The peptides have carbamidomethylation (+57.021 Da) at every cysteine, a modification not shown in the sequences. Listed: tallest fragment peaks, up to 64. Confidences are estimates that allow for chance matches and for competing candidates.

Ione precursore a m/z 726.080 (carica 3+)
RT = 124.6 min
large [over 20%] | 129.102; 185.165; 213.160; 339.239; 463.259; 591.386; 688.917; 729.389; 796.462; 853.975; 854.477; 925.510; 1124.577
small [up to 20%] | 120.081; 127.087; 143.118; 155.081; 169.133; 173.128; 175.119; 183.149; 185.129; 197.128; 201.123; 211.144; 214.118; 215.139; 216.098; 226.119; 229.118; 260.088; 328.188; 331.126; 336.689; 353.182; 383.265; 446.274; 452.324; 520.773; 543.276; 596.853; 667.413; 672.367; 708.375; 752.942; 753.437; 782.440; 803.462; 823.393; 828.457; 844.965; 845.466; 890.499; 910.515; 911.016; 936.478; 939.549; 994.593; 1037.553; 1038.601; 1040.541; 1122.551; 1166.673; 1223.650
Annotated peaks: 175.12 -> y1+ | 446.27 -> y4+ | 336.69 -> y6++ | 828.46 -> y8+ | 925.51 -> y9+ | 463.26 -> y9++ | 1038.60 -> y10+ | 688.92 -> y13++ | 796.46 -> y16++ | 853.98 -> y17++ | 910.52 -> y18++ | 672.37 -> b6+ | 729.39 -> b7+ | 752.94 -> b15++ | 844.97 -> y17-H2O++ | 845.47 -> y17-NH3++ | 216.10 -> internal SGA | 226.12 -> internal GAP | 260.09 -> internal DSG | 328.19 -> internal VLD | 331.13 -> internal DSGA | 339.24 -> internal PIK | 452.32 -> internal PIKI | 854.48 -> y17++ isotope | 911.02 -> y18++ isotope
Interpretation: Q(+0.98)KVLDSGAPIKIPVGPETLGR
Confidence: moderate, 75%
Could also be: QKVLDSGAPIKIPVGPETLGR via the M+1 peak - very weak, 20%
Deamidation and a 13C precursor both add about 1 Da.
From protein: ATP synthase F(1) complex subunit beta, mitochondrial (ATP5F1B, P06576)
Protein's organism: Homo sapiens
Neutral mass: 2175.218 Da

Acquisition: The sample was taken from Homo sapiens. Sample details: material: prostate tissue, formalin-fixed paraffin-embedded; method: Super-SILAC spike-in standard, SAX fractionation, Q Exactive; extract: whole cell protein extract, FASP digest. Peptide fragmentation: HCD.